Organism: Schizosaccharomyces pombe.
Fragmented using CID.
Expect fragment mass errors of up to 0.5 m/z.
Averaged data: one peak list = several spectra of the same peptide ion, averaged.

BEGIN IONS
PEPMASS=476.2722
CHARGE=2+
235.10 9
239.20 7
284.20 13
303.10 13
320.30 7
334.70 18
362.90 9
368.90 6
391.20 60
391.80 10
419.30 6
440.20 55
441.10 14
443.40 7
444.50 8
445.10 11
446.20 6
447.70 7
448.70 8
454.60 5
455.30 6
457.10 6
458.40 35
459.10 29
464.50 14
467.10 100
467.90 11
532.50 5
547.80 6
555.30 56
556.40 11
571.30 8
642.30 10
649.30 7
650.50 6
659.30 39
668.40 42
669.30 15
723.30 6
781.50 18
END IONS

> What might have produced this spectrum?
GLLLDHGAR
ID confidence: almost certain, 99%
Runners-up: none

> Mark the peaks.
284.20: b(3); 303.10: y(3); 334.70: y(6) 2+; 391.20: y(7) 2+; 440.20: y(4); 441.10: y(4) isotope; 447.70: y(8) 2+; 467.10: precursor-H2O 2+; 555.30: y(5); 556.40: y(5) isotope; 649.30: b(6); 668.40: y(6); 669.30: y(6) isotope; 781.50: y(7)

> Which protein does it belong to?
T-complex protein 1 subunit zeta (cct6, O94515), residues 207 to 215.

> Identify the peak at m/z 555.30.
m/z: 555.30 | Ion: y(5) | Description: the last 5 residues (DHGAR), charge 1+